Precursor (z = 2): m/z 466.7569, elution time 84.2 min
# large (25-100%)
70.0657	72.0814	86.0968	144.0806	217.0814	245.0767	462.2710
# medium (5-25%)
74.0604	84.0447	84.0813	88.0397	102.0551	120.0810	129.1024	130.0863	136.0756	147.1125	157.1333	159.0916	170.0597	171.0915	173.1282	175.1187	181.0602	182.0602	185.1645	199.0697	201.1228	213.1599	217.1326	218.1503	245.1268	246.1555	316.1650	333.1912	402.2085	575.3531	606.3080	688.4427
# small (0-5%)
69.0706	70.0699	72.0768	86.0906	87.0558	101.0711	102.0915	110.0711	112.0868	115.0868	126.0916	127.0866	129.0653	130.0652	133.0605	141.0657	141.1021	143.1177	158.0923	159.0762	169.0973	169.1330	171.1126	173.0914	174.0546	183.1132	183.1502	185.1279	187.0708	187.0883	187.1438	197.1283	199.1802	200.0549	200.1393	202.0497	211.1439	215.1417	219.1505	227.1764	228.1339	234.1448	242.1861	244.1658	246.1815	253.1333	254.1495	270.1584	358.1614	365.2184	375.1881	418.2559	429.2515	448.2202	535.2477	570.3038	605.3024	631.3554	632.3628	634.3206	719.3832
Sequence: DELLPFAK
Match confidence: 0.99
Mods: none
Chemical formula: C44H69N9O13
Precursor mass error: -2.4 ppm
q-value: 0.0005
Residues the ladder does not order: D1-E2
Annotation: 147.1125 [y1 +K], 218.1503 [y2 +A], 365.2184 [y3 +F], 462.2710 [y4 +P], 575.3531 [y5 +L], 688.4427 [y6 +L], 245.0767 [b2 +DE], 358.1614 [b3 +L], 129.1024 [y1-H2O], 130.0863 [y1-NH3], 200.1393 [y2-H2O], 201.1228 [y2-NH3], 88.0397 [a1], 217.0814 [a2], 316.1650 [internal-PFA], 429.2515 [internal-LPFA], 70.0657 [immonium P], 84.0447 [immonium E-H2O], 84.0813 [immonium K-NH3], 86.0968 [immonium L/I], 102.0551 [immonium E], 120.0810 [immonium F]

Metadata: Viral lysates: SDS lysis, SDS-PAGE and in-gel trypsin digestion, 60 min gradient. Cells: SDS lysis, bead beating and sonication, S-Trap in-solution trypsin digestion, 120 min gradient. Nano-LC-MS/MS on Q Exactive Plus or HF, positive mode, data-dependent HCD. Sample details: method: Q Exactive HF. The proteins underwent trypsin digestion. Precursors were fragmented using HCD.